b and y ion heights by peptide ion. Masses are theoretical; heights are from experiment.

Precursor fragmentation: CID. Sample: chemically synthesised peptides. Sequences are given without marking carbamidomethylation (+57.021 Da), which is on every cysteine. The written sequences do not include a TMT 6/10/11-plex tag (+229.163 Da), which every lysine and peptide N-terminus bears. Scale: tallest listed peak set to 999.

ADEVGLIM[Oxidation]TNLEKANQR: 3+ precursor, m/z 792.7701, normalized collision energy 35
picco 416.234 int. 500 b_2
picco 423.261 int. 500 y_5(2+)
picco 981.038 int. 999 y_15(2+)

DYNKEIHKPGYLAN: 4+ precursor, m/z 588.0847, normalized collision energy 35
picco 345.197 int. 10 b_1
picco 453.587 int. 20 b_7(3+)
picco 490.284 int. 20 b_4(2+)
picco 537.267 int. 260 y_5
picco 554.806 int. 609 b_5(2+)
picco 564.822 int. 20 y_8(2+)
picco 572.673 int. 999 b_8(3+)
picco 611.348 int. 60 b_6(2+)
picco 621.364 int. 60 y_9(2+)
picco 624.031 int. 10 b_10(3+)
picco 634.320 int. 90 y_6
picco 669.047 int. 40 y_13(3+)
picco 678.386 int. 60 b_11(3+)
picco 679.877 int. 40 b_7(2+)
picco 716.080 int. 90 b_12(3+)
picco 739.759 int. 140 b_13(3+)

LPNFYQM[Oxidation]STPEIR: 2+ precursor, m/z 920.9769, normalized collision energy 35
picco 288.203 int. 166 y_2
picco 343.254 int. 666 b_1
picco 514.298 int. 333 y_4
picco 749.853 int. 333 y_12(2+)
picco 864.482 int. 166 b_5
picco 1327.655 int. 166 b_9
picco 1498.699 int. 999 y_12

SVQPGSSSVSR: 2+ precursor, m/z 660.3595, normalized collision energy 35
picco 262.151 int. 20 y_2
picco 311.661 int. 10 y_6(2+)
picco 317.202 int. 240 b_1
picco 361.219 int. 20 y_3
picco 388.698 int. 120 y_8(2+)
picco 416.271 int. 310 b_2
picco 448.251 int. 30 y_4
picco 535.283 int. 40 y_5
picco 544.329 int. 969 b_3
picco 622.315 int. 30 y_6
picco 641.382 int. 10 b_4
picco 679.337 int. 50 y_7
picco 698.403 int. 70 b_5
picco 776.390 int. 999 y_8
picco 785.435 int. 70 b_6
picco 872.468 int. 60 b_7
picco 904.448 int. 270 y_9
picco 959.500 int. 90 b_8
picco 1003.517 int. 220 y_10
picco 1058.568 int. 100 b_9
picco 1145.600 int. 140 b_10

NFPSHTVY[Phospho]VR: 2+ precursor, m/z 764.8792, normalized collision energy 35
picco 274.187 int. 30 y_2
picco 344.213 int. 210 b_1
picco 359.170 int. 10 y_5(2+)
picco 427.700 int. 10 y_6(2+)
picco 457.240 int. 30 b_6(2+)
picco 471.216 int. 10 y_7(2+)
picco 491.282 int. 330 b_2
picco 506.774 int. 20 b_7(2+)
picco 517.217 int. 90 y_3
picco 519.742 int. 20 y_8(2+)
picco 588.334 int. 90 b_3
picco 593.276 int. 40 y_9(2+)
picco 616.285 int. 60 y_4
picco 628.289 int. 130 b_8(2+)
picco 675.366 int. 90 b_4
picco 677.823 int. 90 b_9(2+)
picco 717.333 int. 999 y_5
picco 812.425 int. 90 b_5
picco 854.392 int. 70 y_6
picco 913.473 int. 60 b_6
picco 941.424 int. 140 y_7
picco 1012.541 int. 110 b_7
picco 1038.477 int. 350 y_8
picco 1185.545 int. 70 y_9
picco 1255.571 int. 20 b_8
picco 1354.639 int. 90 b_9

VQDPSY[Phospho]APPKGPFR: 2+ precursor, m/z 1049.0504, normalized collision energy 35
picco 329.239 int. 50 b_1
picco 457.297 int. 90 b_2
picco 476.262 int. 70 y_4
picco 572.324 int. 999 b_3
picco 714.866 int. 40 y_10(2+)
picco 756.409 int. 10 b_5
picco 763.392 int. 120 y_11(2+)
picco 820.905 int. 30 y_12(2+)
picco 833.519 int. 20 y_5
picco 839.934 int. 10 b_11(2+)
picco 888.460 int. 30 b_12(2+)
picco 930.572 int. 50 y_6
picco 961.995 int. 60 b_13(2+)
picco 1027.625 int. 300 y_7
picco 1070.476 int. 110 b_7
picco 1098.662 int. 80 y_8
picco 1167.528 int. 10 b_8
picco 1341.692 int. 10 y_9
picco 1428.724 int. 160 y_10
picco 1525.777 int. 779 y_11
picco 1621.839 int. 50 b_10
picco 1640.803 int. 30 y_12
picco 1678.861 int. 10 b_11

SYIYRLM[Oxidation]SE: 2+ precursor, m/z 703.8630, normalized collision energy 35
picco 235.092 int. 115 y_2
picco 317.202 int. 269 b_1
picco 382.128 int. 38 y_3
picco 456.761 int. 596 b_5(2+)
picco 480.266 int. 230 b_2
picco 495.212 int. 58 y_4
picco 513.303 int. 192 b_6(2+)
picco 545.766 int. 58 y_8(2+)
picco 586.820 int. 365 b_7(2+)
picco 593.350 int. 480 b_3
picco 630.336 int. 999 b_8(2+)
picco 651.313 int. 96 y_5
picco 756.413 int. 230 b_4
picco 814.376 int. 250 y_6
picco 912.514 int. 77 b_5
picco 927.460 int. 211 y_7
picco 1025.598 int. 38 b_6
picco 1090.524 int. 307 y_8
picco 1172.634 int. 19 b_7
picco 1259.666 int. 19 b_8